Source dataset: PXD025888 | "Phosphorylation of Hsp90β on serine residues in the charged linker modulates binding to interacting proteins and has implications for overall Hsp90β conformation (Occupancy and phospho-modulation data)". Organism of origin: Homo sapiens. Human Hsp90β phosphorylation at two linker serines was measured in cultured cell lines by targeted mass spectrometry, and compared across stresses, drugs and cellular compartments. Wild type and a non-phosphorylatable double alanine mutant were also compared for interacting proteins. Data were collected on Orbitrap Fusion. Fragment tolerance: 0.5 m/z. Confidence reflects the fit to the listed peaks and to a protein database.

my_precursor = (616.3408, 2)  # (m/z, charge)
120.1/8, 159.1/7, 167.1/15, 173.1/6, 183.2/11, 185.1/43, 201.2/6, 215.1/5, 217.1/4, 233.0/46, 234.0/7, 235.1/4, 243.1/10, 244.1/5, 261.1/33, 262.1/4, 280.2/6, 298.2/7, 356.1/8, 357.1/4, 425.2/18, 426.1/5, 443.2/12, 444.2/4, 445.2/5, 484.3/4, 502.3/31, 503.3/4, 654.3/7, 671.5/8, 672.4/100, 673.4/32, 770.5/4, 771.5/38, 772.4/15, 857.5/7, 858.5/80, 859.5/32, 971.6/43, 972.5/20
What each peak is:
- y1 +R[Label:13C(6)15N(4)], 185.1
- y2 +L, 298.2
- y3 +F, 445.2
- y4 +G, 502.3
- y6 +GL, 672.4
- y7 +V, 771.5
- y8 +S, 858.5
- y9 +L, 971.6
- b2 +EM, 261.1
- y1-H2O, 167.1
- y2-H2O, 280.2
- y4-H2O, 484.3
- y6-H2O, 654.3
- b2-H2O, 243.1
- b3-H2O, 356.1
- b4-H2O, 443.2
- a2, 233.0
- imm(F), 120.1
- y4 isotope, 503.3
- y6 isotope, 673.4
- y7 isotope, 772.4
- y8 isotope, 859.5
- y9 isotope, 972.5
Leading candidate: EMLSVGLGFLR[Label:13C(6)15N(4)] (0.99)
Mods: a heavy SILAC label on R11
Formula: C49[13C]6H92N10[15N]4O15S
Calculated mass: 1230.6670 Da
Precursor mass error: +0.0 ppm
Share of listed intensity explained: 85%
Cleavages seen: 8 of 10
Protein's organism: Homo sapiens
Order taken from the database: E1-M2, G6-L7